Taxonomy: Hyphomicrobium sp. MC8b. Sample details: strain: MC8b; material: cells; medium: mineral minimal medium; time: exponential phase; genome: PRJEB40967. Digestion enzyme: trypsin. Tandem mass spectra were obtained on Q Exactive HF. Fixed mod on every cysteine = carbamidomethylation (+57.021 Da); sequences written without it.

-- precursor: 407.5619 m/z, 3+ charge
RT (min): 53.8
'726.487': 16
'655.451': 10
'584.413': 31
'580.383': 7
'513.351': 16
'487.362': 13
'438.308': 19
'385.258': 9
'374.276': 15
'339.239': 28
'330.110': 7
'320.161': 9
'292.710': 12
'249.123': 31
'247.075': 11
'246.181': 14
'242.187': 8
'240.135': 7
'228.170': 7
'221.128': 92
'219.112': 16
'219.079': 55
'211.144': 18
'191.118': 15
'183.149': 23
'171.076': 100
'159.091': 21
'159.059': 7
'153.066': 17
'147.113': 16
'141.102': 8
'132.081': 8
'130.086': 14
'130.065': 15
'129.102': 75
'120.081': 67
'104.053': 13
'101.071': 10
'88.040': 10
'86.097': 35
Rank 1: DMTFAAPLKVK - very high
Modifications: none; Calculated mass: 1219.6635 Da; Intensity explained: 54%; Cleavages seen: 8 of 10; Precursor neutral mass: 1219.664 Da
Peak labels: {"86.10": "imm. L/I", "88.04": "a1+", "104.05": "imm. M", "120.08": "imm. F", "129.10": "y1-H2O+", "130.09": "y1-NH3+", "147.11": "y1+", "219.08": "a2+", "228.17": "y2-H2O+", "240.14": "int(AAP)", "246.18": "y2+", "247.08": "b2+", "292.71": "y5++", "320.16": "int(TFA)", "330.11": "b3-H2O+", "339.24": "int(PLK)", "374.28": "y3+", "438.31": "int(PLKV)", "487.36": "y4+", "584.41": "y5+", "655.45": "y6+", "726.49": "y7+"}